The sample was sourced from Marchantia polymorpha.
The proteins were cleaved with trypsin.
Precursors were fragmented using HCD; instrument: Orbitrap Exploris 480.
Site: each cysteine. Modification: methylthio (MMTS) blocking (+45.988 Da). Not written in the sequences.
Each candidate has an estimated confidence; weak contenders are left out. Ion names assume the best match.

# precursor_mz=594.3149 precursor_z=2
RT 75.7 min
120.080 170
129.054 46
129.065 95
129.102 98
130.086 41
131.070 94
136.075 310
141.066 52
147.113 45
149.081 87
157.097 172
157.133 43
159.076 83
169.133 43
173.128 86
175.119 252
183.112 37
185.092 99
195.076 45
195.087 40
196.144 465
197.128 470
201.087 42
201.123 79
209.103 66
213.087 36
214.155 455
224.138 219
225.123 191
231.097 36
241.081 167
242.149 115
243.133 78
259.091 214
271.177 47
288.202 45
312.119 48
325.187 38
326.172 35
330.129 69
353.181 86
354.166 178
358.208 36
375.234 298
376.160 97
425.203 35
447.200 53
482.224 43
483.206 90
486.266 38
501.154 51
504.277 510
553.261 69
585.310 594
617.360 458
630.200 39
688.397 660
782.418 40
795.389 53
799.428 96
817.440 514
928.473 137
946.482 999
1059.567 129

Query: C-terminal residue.
It is arginine (R).

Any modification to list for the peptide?
The answer is no.

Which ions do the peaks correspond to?
173.13 = internal SL-CO, 175.12 = y1+, 183.11 = internal SL-H2O, 201.09 = internal EA, 201.12 = internal SL, 214.16 = a2+, 224.14 = b2-H2O+, 225.12 = b2-NH3+, 231.10 = internal EE-CO, 241.08 = internal EE-H2O, 242.15 = b2+, 243.13 = internal LE, 259.09 = internal EE, 271.18 = y2-NH3+, 288.20 = y2+, 312.12 = internal EEA-H2O, 330.13 = internal EEA, 353.18 = b3-H2O+, 354.17 = b3-NH3+, 358.21 = y3-NH3+, 375.23 = y3+, 482.22 = b4-H2O+, 483.21 = b4-NH3+, 486.27 = y4-H2O+, 504.28 = y4+, 553.26 = b5-H2O+, 585.31 = parent-H2O++, 617.36 = y5+, 688.40 = y6+, 795.39 = b7-H2O+, 799.43 = y7-H2O+, 817.44 = y7+, 928.47 = y8-H2O+, 946.48 = y8+, 1059.57 = y9+

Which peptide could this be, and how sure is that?
* QLEEAIESLR (prob. 99%)

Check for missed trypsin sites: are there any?
No missed sites.